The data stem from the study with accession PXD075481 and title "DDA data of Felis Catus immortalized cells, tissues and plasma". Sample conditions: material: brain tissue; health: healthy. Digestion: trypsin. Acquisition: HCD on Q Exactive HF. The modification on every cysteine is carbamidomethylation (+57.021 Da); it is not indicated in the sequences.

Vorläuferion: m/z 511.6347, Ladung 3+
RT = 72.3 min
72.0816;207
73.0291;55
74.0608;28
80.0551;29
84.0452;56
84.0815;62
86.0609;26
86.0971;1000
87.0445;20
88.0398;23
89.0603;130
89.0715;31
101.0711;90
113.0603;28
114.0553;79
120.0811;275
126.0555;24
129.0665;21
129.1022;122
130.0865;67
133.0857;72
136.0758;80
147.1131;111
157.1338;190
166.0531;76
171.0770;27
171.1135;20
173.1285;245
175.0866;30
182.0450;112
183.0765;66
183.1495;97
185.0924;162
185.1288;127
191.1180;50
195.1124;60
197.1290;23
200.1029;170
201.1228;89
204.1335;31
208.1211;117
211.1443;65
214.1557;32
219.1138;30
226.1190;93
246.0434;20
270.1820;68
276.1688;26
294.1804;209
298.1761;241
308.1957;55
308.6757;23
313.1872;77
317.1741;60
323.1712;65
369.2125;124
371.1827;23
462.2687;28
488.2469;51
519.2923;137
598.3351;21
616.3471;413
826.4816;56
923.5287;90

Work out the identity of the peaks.
147.1131 -> y(1) +K, 74.0608 -> y(1)++, 294.1804 -> y(2) +F, 519.2923 -> y(4) +PQ, 616.3471 -> y(5) +P, 308.6757 -> y(5)++, 826.4816 -> y(7) +PL, 923.5287 -> y(8) +P, 462.2687 -> y(8)++, 114.0553 -> b(1) +[+42.0106]-A, 185.0924 -> b(2) +A, 298.1761 -> b(3) +L, 369.2125 -> b(4) +A, 129.1022 -> y(1)-H2O, 130.0865 -> y(1)-NH3, 276.1688 -> y(2)-H2O, 86.0609 -> a(1), 270.1820 -> a(3), 157.1338 -> int AL-CO, 183.1495 -> int LP-CO, 185.1288 -> int AL, 195.1124 -> int PP, 200.1029 -> int AQ, 211.1443 -> int LP, 226.1190 -> int PQ, 308.1957 -> int LPP, 313.1872 -> int LAQ, 323.1712 -> int PPQ, 84.0452 -> Imm-Q-NH3, 84.0815 -> Imm-K-NH3, 86.0971 -> Imm-L/I, 101.0711 -> Imm-Q, 120.0811 -> Imm-F

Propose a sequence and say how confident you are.
[+42.0106]-AALAQLPPLPPQFK [0.99]

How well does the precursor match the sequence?
A theoretical m/z of 511.6327 puts the error at +3.9 ppm.

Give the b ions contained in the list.
b1, b2, b3 and b4.